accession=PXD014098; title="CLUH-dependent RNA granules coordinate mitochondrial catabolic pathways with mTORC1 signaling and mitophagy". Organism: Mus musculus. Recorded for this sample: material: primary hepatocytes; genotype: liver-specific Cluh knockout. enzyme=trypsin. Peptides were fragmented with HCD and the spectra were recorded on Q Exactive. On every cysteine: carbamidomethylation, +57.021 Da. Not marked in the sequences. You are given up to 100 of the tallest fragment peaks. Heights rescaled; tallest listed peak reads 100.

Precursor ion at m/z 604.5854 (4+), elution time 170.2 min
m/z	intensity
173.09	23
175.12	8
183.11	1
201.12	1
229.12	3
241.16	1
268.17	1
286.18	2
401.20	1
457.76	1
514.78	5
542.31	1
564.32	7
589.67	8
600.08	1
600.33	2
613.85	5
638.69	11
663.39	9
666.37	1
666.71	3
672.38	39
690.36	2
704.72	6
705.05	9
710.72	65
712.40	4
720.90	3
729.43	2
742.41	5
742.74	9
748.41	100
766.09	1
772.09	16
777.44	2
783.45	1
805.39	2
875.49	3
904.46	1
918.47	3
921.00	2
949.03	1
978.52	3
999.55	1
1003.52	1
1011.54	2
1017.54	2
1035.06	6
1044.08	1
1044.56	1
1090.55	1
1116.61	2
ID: TALDTFGRIDVVVNNAGILRDR
Probability correct: 0.99
Modified residues: none
Error: +3.9 ppm
Matched intensity: 84%
Bond coverage: 15 of 21
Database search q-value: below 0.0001
Species: Mus musculus
Measured neutral mass: 2414.312 Da
Order taken from the database: G7-R8, N15-A16, G17-D21
Explained peaks:
m/z 173.09: b_2
m/z 175.12: y_1
m/z 201.12: internal LD-CO
m/z 229.12: internal LD
m/z 268.17: b_3-H2O
m/z 286.18: b_3
m/z 401.20: b_4
m/z 457.76: y_8++
m/z 514.78: y_9++
m/z 542.31: y_4-NH3
m/z 564.32: y_10++
m/z 589.67: y_16+++
m/z 600.08: precursor-H2O++++
m/z 600.33: precursor-NH3++++
m/z 613.85: y_11++
m/z 638.69: y_17+++
m/z 663.39: y_12++
m/z 672.38: y_18+++
m/z 710.72: y_19+++
m/z 712.40: y_6-NH3
m/z 720.90: y_13++
m/z 729.43: y_6
m/z 748.41: y_20+++
m/z 772.09: y_21+++
m/z 777.44: y_14++
m/z 783.45: y_7-NH3
m/z 875.49: y_16-NH3++
m/z 949.03: y_17-NH3++
m/z 999.55: y_18-NH3++
m/z 1011.54: y_9-NH3
m/z 1090.55: b_10